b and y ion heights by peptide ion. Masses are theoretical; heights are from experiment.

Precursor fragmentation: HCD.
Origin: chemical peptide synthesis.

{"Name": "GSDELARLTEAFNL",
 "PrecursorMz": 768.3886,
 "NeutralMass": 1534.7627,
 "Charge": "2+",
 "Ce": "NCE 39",
 "ms2": [[132.102, 14, "y1"], [145.061, 10, "b2"], [246.145, 45, "y2"], [260.088, 17, "b3"], [365.180, 3, "b7²⁺"], [389.130, 18, "b4"], [393.213, 3, "y3"], [464.250, 2, "y4"], [472.246, 4, "b9²⁺"], [482.267, 2, "y8²⁺"], [502.214, 9, "b5"], [536.767, 2, "b10²⁺"], [573.251, 6, "b6"], [729.353, 40, "b7"], [842.437, 14, "b8"], [943.484, 17, "b9"], [963.526, 7, "y8"], [1034.563, 12, "y9"], [1072.527, 100, "b10"], [1143.564, 62, "b11"], [1147.647, 7, "y10"], [1290.632, 17, "b12"], [1404.675, 5, "b13"]]}

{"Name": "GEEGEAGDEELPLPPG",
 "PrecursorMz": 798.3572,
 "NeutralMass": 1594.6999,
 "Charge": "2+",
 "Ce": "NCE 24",
 "ms2": [[173.092, 14, "y2"], [187.071, 1, "b2"], [270.145, 100, "y3"], [316.114, 1, "b3"], [373.135, 1, "b4"], [480.282, 5, "y5"], [502.178, 2, "b5"], [593.366, 3, "y6"], [1003.349, 5, "b10"], [1023.499, 2, "y10"], [1094.536, 1, "y11"], [1116.433, 11, "b11"], [1213.485, 5, "b12"], [1326.570, 31, "b13"], [1423.622, 1, "b14"]]}

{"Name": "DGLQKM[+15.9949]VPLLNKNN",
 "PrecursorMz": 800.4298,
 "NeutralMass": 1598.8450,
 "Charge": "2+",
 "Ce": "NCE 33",
 "ms2": [[133.061, 6, "y1"], [247.104, 33, "y2"], [286.140, 61, "b3"], [375.199, 59, "y3"], [414.198, 27, "b4"], [443.229, 6, "b8²⁺"], [489.242, 46, "y4"], [542.293, 17, "b5"], [593.834, 10, "y10²⁺"], [602.326, 21, "y5"], [689.329, 39, "b6"], [715.410, 8, "y6"], [734.403, 32, "b13²⁺"], [788.397, 79, "b7"], [812.462, 100, "y7"], [911.531, 11, "y8"], [998.534, 25, "b9"], [1111.618, 18, "b10"], [1225.661, 11, "b11"]]}

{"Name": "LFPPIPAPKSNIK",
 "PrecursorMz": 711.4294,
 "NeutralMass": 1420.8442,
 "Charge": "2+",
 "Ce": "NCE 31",
 "ms2": [[147.113, 2, "y1"], [261.160, 4, "b2"], [427.758, 5, "y8²⁺"], [484.300, 1, "y9²⁺"], [532.827, 3, "y10²⁺"], [581.353, 100, "y11²⁺"], [686.420, 3, "y6"], [854.509, 20, "y8"], [967.594, 2, "y9"], [1064.646, 7, "y10"], [1161.699, 5, "y11"]]}

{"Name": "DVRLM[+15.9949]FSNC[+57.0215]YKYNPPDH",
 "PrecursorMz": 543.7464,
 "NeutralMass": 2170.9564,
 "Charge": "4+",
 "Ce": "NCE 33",
 "ms2": [[156.077, 100, "y1"], [186.106, 1, "b3²⁺"], [215.103, 7, "b2"], [233.108, 10, "y4²⁺"], [271.104, 8, "y2"], [316.165, 13, "b5²⁺"], [368.156, 18, "y3"], [371.204, 14, "b3"], [389.699, 3, "b6²⁺"], [433.215, 6, "b7²⁺"], [435.709, 4, "y7²⁺"], [465.209, 66, "y4"], [484.288, 21, "b4"], [490.237, 4, "b8²⁺"], [517.241, 6, "y8²⁺"], [570.252, 1, "b9²⁺"], [579.252, 8, "y5"], [597.256, 11, "y9²⁺"], [631.323, 30, "b5"], [653.294, 3, "y15³⁺"], [654.277, 13, "y10²⁺"], [697.793, 5, "y11²⁺"], [742.315, 7, "y6"], [771.328, 2, "y12²⁺"], [778.392, 8, "b6"], [854.385, 1, "b13²⁺"], [865.424, 2, "b7"], [870.410, 4, "y7"], [1033.474, 2, "y8"]]}

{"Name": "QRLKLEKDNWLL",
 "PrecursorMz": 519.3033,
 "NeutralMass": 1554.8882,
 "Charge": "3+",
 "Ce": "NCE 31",
 "ms2": [[132.102, 30, "y1"], [245.186, 13, "y2"], [285.167, 4, "b2"], [320.219, 4, "b5²⁺"], [384.740, 1, "b6²⁺"], [398.251, 3, "b3"], [448.787, 1, "b7²⁺"], [506.301, 3, "b8²⁺"], [526.346, 15, "b4"], [563.322, 18, "b9²⁺"], [656.362, 100, "b10²⁺"], [712.904, 37, "b11²⁺"], [768.473, 12, "b6"], [896.568, 4, "b7"], [1011.595, 3, "b8"], [1125.637, 3, "b9"]]}